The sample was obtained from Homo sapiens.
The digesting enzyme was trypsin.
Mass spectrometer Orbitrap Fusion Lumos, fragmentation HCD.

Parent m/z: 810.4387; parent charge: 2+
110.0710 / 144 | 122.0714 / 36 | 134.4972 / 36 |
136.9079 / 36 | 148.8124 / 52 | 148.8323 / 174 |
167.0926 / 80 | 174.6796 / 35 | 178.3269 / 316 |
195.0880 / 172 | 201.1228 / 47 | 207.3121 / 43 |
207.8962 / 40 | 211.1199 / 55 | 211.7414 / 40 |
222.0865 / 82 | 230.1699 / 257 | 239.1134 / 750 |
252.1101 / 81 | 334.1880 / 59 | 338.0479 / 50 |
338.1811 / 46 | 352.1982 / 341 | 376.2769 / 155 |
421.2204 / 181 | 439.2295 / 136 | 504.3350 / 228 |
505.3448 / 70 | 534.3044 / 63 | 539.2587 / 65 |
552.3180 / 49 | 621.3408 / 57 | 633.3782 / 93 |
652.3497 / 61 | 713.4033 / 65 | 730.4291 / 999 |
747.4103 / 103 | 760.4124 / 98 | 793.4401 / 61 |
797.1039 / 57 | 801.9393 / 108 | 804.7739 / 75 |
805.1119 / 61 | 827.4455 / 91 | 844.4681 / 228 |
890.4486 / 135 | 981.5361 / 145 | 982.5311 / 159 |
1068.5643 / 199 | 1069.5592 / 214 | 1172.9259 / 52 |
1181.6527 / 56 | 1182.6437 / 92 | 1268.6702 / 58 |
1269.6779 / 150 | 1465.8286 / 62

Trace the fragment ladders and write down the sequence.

The precursor has m/z 810.4387 and charge 2+, which gives a neutral mass of 1618.863 Da.

y series, read from the C-terminus, starting from water plus a proton (19.018):
y1 376.2769: +357.2591 = K(+229.16)
y2 504.3350: +128.0581 = Q
y3 633.3782: +129.0432 = E
y4 730.4291: +97.0509 = P
y5 844.4681: +114.0390 = N
y6 981.5361: +137.0680 = H
y7 1068.5643: +87.0282 = S
y8 1181.6527: +113.0884 = L/I
y9 1268.6702: +87.0175 = S
From the final y ion to the whole peptide (MH+): 351.20 = a stretch that the mass alone does not identify

Series: b; read from: N-terminus; start: a proton (1.007):
b2 239.1134: +238.1061 = possibly H + T (order not shown)
b3 352.1982: +113.0848 = L/I
b4 439.2295: +87.0313 = S
b5 552.3180: +113.0885 = L/I
b(n) 890.4486: +338.1306 = a stretch that the mass alone does not identify

Combined: <238.1061>LSLSHNPEQK(tmt). These steps give only the mass of each gap. Leu and Ile weigh the same, so both are written L.

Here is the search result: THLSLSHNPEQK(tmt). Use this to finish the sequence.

Gap 238.1061 -> TH (238.107)
Total: 1618.863 Da calculated, 1618.863 Da from the precursor.

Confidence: 0.99
Assigned peaks:
730.4291,y4
239.1134,b2
352.1982,b3
230.1699,whole tag
844.4681,y5
504.3350,y2
1069.5592,y7 13C
1068.5643,y7
421.2204,b4-H2O
982.5311,y6 13C
376.2769,y1
981.5361,y6
110.0710,immonium H
439.2295,b4
890.4486,b8
633.3782,y3
827.4455,y5-NH3
252.1101,int. HN
713.4033,y4-NH3
534.3044,b5-H2O
334.1880,b3-H2O
1268.6702,y9
621.3408,b6-H2O
1181.6527,y8
211.1199,a2
552.3180,b5
201.1228,int. LS
338.1811,int. HLS